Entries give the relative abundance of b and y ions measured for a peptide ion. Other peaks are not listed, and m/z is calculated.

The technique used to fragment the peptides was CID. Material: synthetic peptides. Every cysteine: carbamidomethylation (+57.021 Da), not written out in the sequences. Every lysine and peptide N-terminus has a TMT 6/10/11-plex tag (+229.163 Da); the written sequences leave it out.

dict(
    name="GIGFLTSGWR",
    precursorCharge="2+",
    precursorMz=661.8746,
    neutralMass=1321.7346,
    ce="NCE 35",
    msms=[(287.192,46,"b1"),(303.653,1,"y5++"),(361.198,4,"y2"),(400.276,43,"b2"),(418.220,10,"y3"),(457.297,26,"b3"),(505.252,18,"y4"),(518.782,1,"y9++"),(604.366,72,"b4"),(606.299,24,"y5"),(717.450,74,"b5"),(719.383,28,"y6"),(818.497,55,"b6"),(866.452,19,"y7"),(905.529,36,"b7"),(923.473,100,"y8"),(962.551,72,"b8"),(1036.557,22,"y9"),(1148.630,35,"b9")]
)

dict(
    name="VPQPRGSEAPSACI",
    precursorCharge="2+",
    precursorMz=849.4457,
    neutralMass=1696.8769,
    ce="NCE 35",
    msms=[(292.133,3,"y2"),(329.239,42,"b1"),(540.804,12,"b8++"),(547.254,13,"y5"),(554.350,8,"b3"),(576.322,6,"b9++"),(618.292,7,"y6"),(624.849,3,"b10++"),(668.365,11,"b11++"),(685.330,12,"y13++"),(703.883,14,"b12++"),(783.898,33,"b13++"),(807.504,5,"b5"),(834.366,2,"y8"),(951.557,1,"b7"),(1080.600,15,"b8"),(1144.542,13,"y11"),(1151.637,17,"b9"),(1272.600,1,"y12"),(1335.722,2,"b11"),(1369.653,100,"y13"),(1406.759,5,"b12")]
)

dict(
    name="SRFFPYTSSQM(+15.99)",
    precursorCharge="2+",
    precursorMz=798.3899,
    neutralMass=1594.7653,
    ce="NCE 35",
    msms=[(473.303,1,"b2"),(564.806,2,"b7++"),(569.224,2,"y5"),(608.322,5,"b8++"),(620.372,2,"b3"),(651.838,6,"b9++"),(715.867,32,"b10++"),(732.287,2,"y6"),(767.440,100,"b4"),(829.340,5,"y7"),(976.408,2,"y8"),(1027.556,3,"b6"),(1128.604,2,"b7"),(1215.636,2,"b8"),(1302.668,2,"b9")]
)

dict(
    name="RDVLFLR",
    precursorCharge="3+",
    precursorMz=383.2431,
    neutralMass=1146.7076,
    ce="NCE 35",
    msms=[(175.119,17,"y1"),(193.639,16,"b1++"),(218.139,1,"y3++"),(251.153,100,"b2++"),(274.681,3,"y4++"),(288.203,10,"y2"),(300.687,5,"b3++"),(357.229,12,"b4++"),(430.763,59,"b5++"),(435.271,50,"y3"),(487.305,55,"b6++"),(501.298,1,"b2"),(548.355,19,"y4"),(647.424,33,"y5"),(713.451,1,"b4"),(762.451,4,"y6"),(860.519,4,"b5")]
)

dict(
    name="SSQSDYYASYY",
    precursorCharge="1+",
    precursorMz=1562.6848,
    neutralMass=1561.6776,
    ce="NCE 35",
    msms=[(532.293,5,"b3"),(619.325,7,"b4"),(734.352,100,"b5"),(897.415,49,"b6"),(1060.479,81,"b7"),(1131.516,86,"b8"),(1218.548,56,"b9"),(1246.490,2,"y10"),(1381.611,45,"b10")]
)

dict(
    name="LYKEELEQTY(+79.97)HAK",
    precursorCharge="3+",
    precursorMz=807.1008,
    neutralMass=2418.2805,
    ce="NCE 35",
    msms=[(292.690,5,"y3++"),(343.254,8,"b1"),(376.276,63,"y1"),(414.204,6,"y4++"),(432.291,8,"b3++"),(447.313,49,"y2"),(464.728,8,"y5++"),(496.813,27,"b4++"),(506.318,9,"b2"),(561.334,67,"b5++"),(584.372,61,"y3"),(593.279,6,"y7++"),(617.876,46,"b6++"),(649.821,10,"y8++"),(682.397,100,"b7++"),(714.342,13,"y9++"),(746.427,78,"b8++"),(778.863,31,"y10++"),(796.950,23,"b9++"),(827.401,12,"y4"),(863.576,7,"b3"),(918.465,31,"b10++"),(928.449,28,"y5"),(957.492,11,"y11++"),(986.995,19,"b11++"),(992.618,18,"b4"),(1022.513,22,"b12++"),(1039.024,35,"y12++"),(1056.508,2,"y6"),(1121.661,20,"b5"),(1185.550,6,"y7"),(1234.745,7,"b6"),(1298.634,10,"y8"),(1363.787,21,"b7"),(1491.846,4,"b8"),(1592.894,2,"b9"),(1835.923,2,"b10")]
)

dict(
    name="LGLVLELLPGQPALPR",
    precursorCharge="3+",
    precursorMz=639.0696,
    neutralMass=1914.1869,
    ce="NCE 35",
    msms=[(272.172,12,"y2"),(385.256,2,"y3"),(418.243,43,"y8++"),(474.785,6,"y9++"),(531.327,1,"y10++"),(553.346,16,"y5"),(595.848,2,"y11++"),(612.428,3,"b4"),(681.404,4,"y6"),(725.512,1,"b5"),(738.426,4,"y7"),(835.478,100,"y8"),(854.555,14,"b6"),(948.562,3,"y9"),(967.639,22,"b7"),(1080.723,26,"b8"),(1362.856,2,"b11")]
)

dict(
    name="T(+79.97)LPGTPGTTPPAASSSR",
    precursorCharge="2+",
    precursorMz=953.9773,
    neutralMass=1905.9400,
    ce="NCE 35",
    msms=[(349.183,2,"y3"),(386.701,2,"y8++"),(411.184,19,"b1"),(436.215,3,"y4"),(507.252,4,"y5"),(524.268,15,"b2"),(564.786,1,"y12++"),(675.342,4,"y7"),(678.343,3,"b4"),(692.347,4,"y15++"),(748.889,2,"y16++"),(772.395,63,"y8"),(779.390,7,"b5"),(873.442,18,"y9"),(876.443,4,"b6"),(933.464,4,"b7"),(974.490,6,"y10"),(1031.512,5,"y11"),(1128.564,73,"y12"),(1135.560,3,"b9"),(1229.612,5,"y13"),(1286.634,6,"y14"),(1383.686,100,"y15"),(1400.702,1,"b12"),(1471.740,2,"b13"),(1496.770,27,"y16"),(1732.836,1,"b16")]
)

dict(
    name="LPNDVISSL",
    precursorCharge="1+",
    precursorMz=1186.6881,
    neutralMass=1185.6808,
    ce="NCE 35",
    msms=[(343.254,7,"b1"),(440.307,1,"b2"),(554.350,3,"b3"),(669.377,100,"b4"),(768.445,57,"b5"),(844.441,36,"y8"),(881.529,63,"b6"),(968.561,26,"b7"),(1055.593,25,"b8")]
)

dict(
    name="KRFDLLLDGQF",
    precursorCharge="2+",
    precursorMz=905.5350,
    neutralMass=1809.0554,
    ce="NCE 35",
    msms=[(559.858,2,"b5++"),(587.428,1,"b1"),(616.400,2,"b6++"),(672.942,7,"b7++"),(730.456,100,"b8++"),(743.529,1,"b2"),(758.966,4,"b9++"),(805.445,2,"y7"),(822.995,18,"b10++"),(1005.625,8,"b4")]
)

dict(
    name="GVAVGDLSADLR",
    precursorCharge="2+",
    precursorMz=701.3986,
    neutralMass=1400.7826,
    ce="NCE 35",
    msms=[(287.192,5,"b1"),(288.203,77,"y2"),(386.260,10,"b2"),(457.297,12,"b3"),(556.366,15,"b4"),(561.299,2,"y5"),(613.387,4,"b5"),(674.383,82,"y6"),(728.414,88,"b6"),(789.410,1,"y7"),(841.498,5,"b7"),(846.432,7,"y8"),(928.530,4,"b8"),(945.500,4,"y9"),(999.567,4,"b9"),(1016.537,8,"y10"),(1114.594,100,"b10"),(1115.605,43,"y11"),(1227.678,3,"b11")]
)

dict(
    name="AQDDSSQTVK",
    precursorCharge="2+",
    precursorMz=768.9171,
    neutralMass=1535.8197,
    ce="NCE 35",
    msms=[(301.207,12,"b1"),(376.276,57,"y1"),(396.245,2,"y5++"),(429.266,13,"b2"),(475.344,18,"y2"),(544.293,77,"b3"),(554.788,9,"y8++"),(576.392,25,"y3"),(618.817,6,"y9++"),(659.320,100,"b4"),(704.450,32,"y4"),(746.352,52,"b5"),(791.482,10,"y5"),(833.384,9,"b6"),(878.514,90,"y6"),(961.442,10,"b7"),(993.541,71,"y7"),(1062.490,15,"b8"),(1108.568,15,"y8"),(1161.558,26,"b9"),(1236.627,13,"y9")]
)